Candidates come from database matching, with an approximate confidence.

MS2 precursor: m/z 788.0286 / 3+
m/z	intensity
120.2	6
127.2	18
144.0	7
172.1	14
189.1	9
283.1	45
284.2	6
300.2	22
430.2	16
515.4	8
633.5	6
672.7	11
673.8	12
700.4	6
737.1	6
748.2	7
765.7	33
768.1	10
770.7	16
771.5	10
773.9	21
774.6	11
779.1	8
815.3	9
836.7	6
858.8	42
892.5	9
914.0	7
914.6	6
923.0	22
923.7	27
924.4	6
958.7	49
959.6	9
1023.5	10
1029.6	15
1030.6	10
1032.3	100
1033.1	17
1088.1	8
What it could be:
  [Carbamyl]-KQFAESVGENTVHGSDSADNAR - probable
Modifications: carbamylation on the N-terminus | Elemental formula: C95H148N32O39 | Mass error: +2.5 ppm | Share of listed intensity explained: 59% | Protein match: Nucleoside diphosphate kinase (ndk, A9W4A4) | Location: 105-126 | Organism: Methylorubrum extorquens | Observed mass: 2361.064 Da | Residues the ladder does not order: S6-V7, N10-V12, G14-S15, D16-R22
Annotation: 748.2: y7+ | 892.5: y9+ | 1029.6: y10+ | 515.4: y10++ | 672.7: y13++ | 737.1: y14++ | 765.7: y15++ | 858.8: y17++ | 923.0: y18++ | 958.7: y19++ | 1032.3: y20++ | 172.1: b1+ | 300.2: b2+ | 914.0: y18-H2O++ | 430.2: b3-NH3+ | 815.3: y16++ or b7-H2O+ | 120.2: immonium F | 1030.6: y10+ iso1

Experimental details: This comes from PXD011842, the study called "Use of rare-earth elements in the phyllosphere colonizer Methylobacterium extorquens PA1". The material is from Methylorubrum extorquens PA1. Protein digestion was performed with trypsin. Fragmentation by HCD; spectra measured on Orbitrap Fusion. MS2 resolution: low (0.5 m/z tolerance).